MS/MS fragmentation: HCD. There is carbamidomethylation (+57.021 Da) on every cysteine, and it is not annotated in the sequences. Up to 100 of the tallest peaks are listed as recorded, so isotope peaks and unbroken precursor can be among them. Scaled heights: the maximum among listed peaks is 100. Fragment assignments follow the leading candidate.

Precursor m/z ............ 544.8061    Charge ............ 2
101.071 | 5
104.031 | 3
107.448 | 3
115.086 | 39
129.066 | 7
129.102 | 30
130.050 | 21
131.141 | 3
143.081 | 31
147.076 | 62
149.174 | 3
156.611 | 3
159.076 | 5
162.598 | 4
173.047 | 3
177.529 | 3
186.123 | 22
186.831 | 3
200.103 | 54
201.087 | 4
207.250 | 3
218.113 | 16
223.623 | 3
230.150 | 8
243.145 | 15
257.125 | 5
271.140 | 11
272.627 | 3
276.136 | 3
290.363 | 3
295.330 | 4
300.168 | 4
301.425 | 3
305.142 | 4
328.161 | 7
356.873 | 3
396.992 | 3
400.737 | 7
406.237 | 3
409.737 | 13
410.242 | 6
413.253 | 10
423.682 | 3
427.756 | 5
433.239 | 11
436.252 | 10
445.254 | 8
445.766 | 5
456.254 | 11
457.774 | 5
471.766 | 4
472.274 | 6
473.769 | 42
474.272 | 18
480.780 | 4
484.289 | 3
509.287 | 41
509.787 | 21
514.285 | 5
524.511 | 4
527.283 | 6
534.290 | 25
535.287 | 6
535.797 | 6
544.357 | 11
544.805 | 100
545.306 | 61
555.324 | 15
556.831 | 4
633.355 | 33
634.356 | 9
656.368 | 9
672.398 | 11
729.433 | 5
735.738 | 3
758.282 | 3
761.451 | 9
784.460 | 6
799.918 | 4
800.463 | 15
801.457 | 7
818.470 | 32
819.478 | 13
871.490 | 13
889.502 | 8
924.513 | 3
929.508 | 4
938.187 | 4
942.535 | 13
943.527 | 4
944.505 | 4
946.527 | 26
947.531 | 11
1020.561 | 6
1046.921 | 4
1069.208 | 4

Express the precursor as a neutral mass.
Multiplying (m/z − 1.00728) by 2 gives a neutral mass of 1087.598 Da.

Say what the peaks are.
101.07	immonium Q
115.09	a2
129.07	y1-H2O
130.05	y1-NH3
143.08	b2
147.08	y1
159.08	SA internal
186.12	GK internal
200.10	b3
201.09	y2-NH3
218.11	y2
230.15	TK internal
243.15	a4
257.13	AGAG internal
271.14	b4
300.17	a5
305.14	y3
328.16	b5
400.74	y8-H2O 2+
409.74	y8 2+
410.24	y8 2+ 13C
433.24	y4
436.25	b10 2+
445.25	y9 2+
456.25	b6
471.77	b11 2+
473.77	y10 2+
474.27	y10 2+ 13C
509.29	y11 2+
509.79	y11 2+ 13C
534.29	y5
535.80	precursor-H2O 2+
544.81	precursor 2+
545.31	precursor 2+ 13C
555.32	b7
633.36	y6
634.36	y6 13C
656.37	b8
761.45	y7
784.46	b9
800.46	y8-H2O
818.47	y8
819.48	y8 13C
871.49	b10
889.50	y9
924.51	b11-H2O
929.51	y10-NH3
942.54	b11
946.53	y10
947.53	y10 13C

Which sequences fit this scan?
AAGAGKVTKSAQ - secure

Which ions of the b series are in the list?
b2, b3, b4, b5, b6, b7, b8, b9, b10 and b11.

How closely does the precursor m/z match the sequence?
Calculated m/z 544.8066 implies an error of -0.8 ppm.

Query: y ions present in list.
y1, y2, y3, y4, y5, y6, y7, y8, y9, y10 and y11.